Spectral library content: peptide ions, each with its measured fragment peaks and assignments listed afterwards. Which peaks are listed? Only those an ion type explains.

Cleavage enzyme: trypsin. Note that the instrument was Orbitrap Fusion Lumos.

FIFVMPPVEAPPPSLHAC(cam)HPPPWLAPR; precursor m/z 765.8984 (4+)
102.055 3 immonium E
104.052 3 immonium M
110.071 7 immonium H
120.081 14 immonium F
169.133 6 internal PV-CO
195.113 4 internal PP
197.128 6 internal PV
219.149 5 internal FV-CO
233.164 24 a2
235.119 3 internal HP
247.143 6 internal FV
261.160 24 b2
272.172 5 y2
294.181 5 internal PPV
326.171 4 internal PVE
397.208 6 internal PVEA
408.228 20 b3
423.224 15 internal PPVE
479.303 5 a4
494.260 14 internal PPVEA
507.295 7 b4
638.339 4 b5
644.003 5 y17 3+
651.323 3 y11 2+
739.420 8 y6
819.926 3 y14 2+
836.481 5 y7
933.527 79 y8
1057.042 3 y19-NH3 2+
1065.536 6 y19 2+
1070.591 4 y9
1301.642 3 y11
1438.709 4 y12
1735.884 17 y15
1832.935 61 y16
1929.982 100 y17
2423.246 75 y22
Posterior probability: 99%

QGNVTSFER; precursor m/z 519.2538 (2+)
101.071 5 a1
120.080 5 immonium F
158.092 4 a2
168.077 12 b2-H2O
169.060 10 b2-NH3
172.071 2 internal GN
173.128 21 internal VT-CO
175.119 21 y1
186.086 8 b2
201.123 8 internal VT
282.120 6 b3-H2O
283.103 39 b3-NH3
287.133 3 y2-NH3
300.128 6 b3
304.160 4 y2
381.185 3 b4-H2O
382.172 5 b4-NH3
399.198 2 b4
434.201 2 y3-NH3
451.227 9 y3
483.219 6 b5-NH3
538.261 49 y4
621.299 3 y5-H2O
622.286 4 y5-NH3
639.308 100 y5
720.359 2 y6-H2O
738.376 21 y6
852.419 28 y7
909.440 17 y8
Posterior probability: 99%

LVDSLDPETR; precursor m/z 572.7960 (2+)
175.119 6 y1
185.165 71 a2
201.123 1 internal SL
203.066 3 internal DS
213.159 20 b2
215.102 2 internal VD
259.139 1 y2-NH3
276.166 17 y2
284.123 1 internal VDS-H2O
298.139 4 internal DSL-H2O
302.135 2 internal VDS
316.150 3 internal DSL
328.187 7 b3
397.207 3 b4-H2O
431.175 3 internal DSLD
484.249 1 y4-H2O
485.236 7 y4-NH3
502.261 96 y4
617.286 17 y5
730.372 9 y6
817.404 29 y7
914.419 4 y8-H2O
915.410 3 y8-NH3
932.430 100 y8
1031.497 10 y9
Posterior probability: 99%

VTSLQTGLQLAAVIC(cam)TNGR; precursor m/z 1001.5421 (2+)
101.071 4 immonium Q
173.128 19 a2
175.118 10 y1
183.113 14 b2-H2O
201.123 21 b2
212.102 6 internal QT-H2O
230.112 9 internal QT
232.141 5 y2
242.149 10 internal LQ
270.144 40 b3-H2O
288.156 8 b3
346.182 7 y3
383.231 9 b4-H2O
430.230 12 internal TSLQ
447.228 12 y4
590.236 5 y5-NH3
607.259 35 y5
720.344 47 y6
819.416 40 y7
890.450 68 y8
961.490 100 y9
1074.574 71 y10
1202.627 95 y11
1315.714 24 y12
1372.736 85 y13
1473.776 86 y14
1584.815 6 y15-NH3
1601.830 12 y15
Posterior probability: 99%

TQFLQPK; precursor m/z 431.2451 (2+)
101.071 19 immonium Q
101.107 1 immonium K
120.080 7 immonium F
129.102 25 y1-H2O
130.086 4 y1-NH3
147.112 11 y1
212.103 6 b2-H2O
213.086 2 b2-NH3
226.117 2 internal QP
226.155 16 y2-H2O
230.112 33 b2
233.165 11 internal FL-CO
242.149 6 internal LQ
244.165 100 y2
261.159 10 internal FL
354.213 15 y3-H2O
355.196 27 y3-NH3
372.227 11 y3
377.180 5 b3
389.218 13 internal QFL
485.308 15 y4
632.376 53 y5
743.409 15 y6-NH3
760.438 3 y6
Posterior probability: 99%

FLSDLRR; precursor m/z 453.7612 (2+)
112.087 3 immonium R-NH3
120.081 34 immonium F
175.119 16 y1
233.164 27 a2
261.159 6 b2
427.279 5 y3-NH3
444.304 5 y3
463.218 1 b4
472.250 3 internal SDLR
542.304 3 y4-NH3
559.331 4 y4
628.351 6 y5-H2O
629.335 23 y5-NH3
646.362 16 y5
704.405 1 a6
732.403 4 b6
741.437 1 y6-H2O
742.420 7 y6-NH3
759.446 14 y6
906.513 100 p
Posterior probability: 98%